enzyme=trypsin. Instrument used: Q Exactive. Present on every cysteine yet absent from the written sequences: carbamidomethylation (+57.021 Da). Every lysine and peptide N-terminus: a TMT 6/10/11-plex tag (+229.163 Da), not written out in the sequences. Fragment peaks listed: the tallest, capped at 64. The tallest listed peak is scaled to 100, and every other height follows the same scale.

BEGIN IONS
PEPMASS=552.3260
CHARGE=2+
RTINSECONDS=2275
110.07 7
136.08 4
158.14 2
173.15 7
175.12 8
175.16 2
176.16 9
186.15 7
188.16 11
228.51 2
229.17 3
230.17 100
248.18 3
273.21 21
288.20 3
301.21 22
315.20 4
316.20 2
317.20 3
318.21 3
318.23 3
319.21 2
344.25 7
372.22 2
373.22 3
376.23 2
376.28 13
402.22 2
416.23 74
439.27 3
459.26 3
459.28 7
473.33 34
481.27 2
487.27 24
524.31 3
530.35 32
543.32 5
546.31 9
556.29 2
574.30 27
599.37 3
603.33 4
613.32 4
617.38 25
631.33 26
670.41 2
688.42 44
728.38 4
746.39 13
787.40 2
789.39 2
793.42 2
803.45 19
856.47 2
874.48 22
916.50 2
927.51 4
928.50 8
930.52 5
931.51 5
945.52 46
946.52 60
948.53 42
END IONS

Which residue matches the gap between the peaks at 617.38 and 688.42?
Peak-to-peak difference 71.04; matches alanine (A), residue mass 71.04.

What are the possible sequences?
1. ADASGPK - secure

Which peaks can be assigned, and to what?
376.28 → y1
473.33 → y2
530.35 → y3
617.38 → y4
688.42 → y5
803.45 → y6
301.21 → b1
416.23 → b2
487.27 → b3
574.30 → b4
631.33 → b5
728.38 → b6
599.37 → y4-H2O
670.41 → y5-H2O
556.29 → b4-H2O
613.32 → b5-H2O
273.21 → a1
459.28 → a3
546.31 → a4
603.33 → a5
543.32 → precursor-H2O++
230.17 → tag ion

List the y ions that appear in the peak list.
y1, y2, y3, y4, y5 and y6.